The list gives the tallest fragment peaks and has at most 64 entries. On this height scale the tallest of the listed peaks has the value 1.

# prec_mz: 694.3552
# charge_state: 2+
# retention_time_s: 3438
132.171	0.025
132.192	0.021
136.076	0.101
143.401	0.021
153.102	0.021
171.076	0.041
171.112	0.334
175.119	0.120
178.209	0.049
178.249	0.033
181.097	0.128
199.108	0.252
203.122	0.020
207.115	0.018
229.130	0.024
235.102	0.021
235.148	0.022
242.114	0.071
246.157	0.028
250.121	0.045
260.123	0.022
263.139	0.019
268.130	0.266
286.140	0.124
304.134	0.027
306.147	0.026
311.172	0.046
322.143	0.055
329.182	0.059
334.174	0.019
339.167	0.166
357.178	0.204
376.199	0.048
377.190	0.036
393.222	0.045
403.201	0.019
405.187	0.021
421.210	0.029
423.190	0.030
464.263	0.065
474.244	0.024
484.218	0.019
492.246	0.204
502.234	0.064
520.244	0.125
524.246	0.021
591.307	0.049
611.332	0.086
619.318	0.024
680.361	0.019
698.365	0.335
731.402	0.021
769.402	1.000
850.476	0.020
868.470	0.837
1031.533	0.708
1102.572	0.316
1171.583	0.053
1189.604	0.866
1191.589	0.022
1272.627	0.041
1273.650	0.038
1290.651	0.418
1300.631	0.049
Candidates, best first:
#1 PTSAYVASFAFAR | confident
Modifications: none
Elemental formula: C65H94N16O18
Monoisotopic mass: 1386.6932 Da
Measured neutral mass: 1386.696 Da
Termini: one end was not made by the enzyme
Assignments: imm(Y) = 136.076; a2 = 171.112; y1 = 175.119; b2-H2O = 181.097; b2 = 199.108; y2-NH3 = 229.130; TSA-H2O internal = 242.114; y2 = 246.157; TSA internal = 260.123; YV internal = 263.139; b3-H2O = 268.130; b3 = 286.140; ASF internal = 306.147; SAY internal = 322.143; a4 = 329.182; AYV internal = 334.174; b4-H2O = 339.167; b4 = 357.178; y3-NH3 = 376.199; y3 = 393.222; SAYV internal = 421.210; TSAY internal = 423.190; y4 = 464.263; a5 = 492.246; b5-H2O = 502.234; b5 = 520.244; y5 = 611.332; y6 = 698.365; y7 = 769.402; y8 = 868.470; y9 = 1031.533; y10 = 1102.572; y11-H2O = 1171.583; y11 = 1189.604; y12 = 1290.651

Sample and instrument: The sample comes from Pyropia haitanensis. Sample conditions: material: thalli; treatment: desiccation to 5% relative water content. Proteins were cut into peptides with trypsin. The measurements used Orbitrap Fusion Lumos as the mass spectrometer and HCD for fragmentation.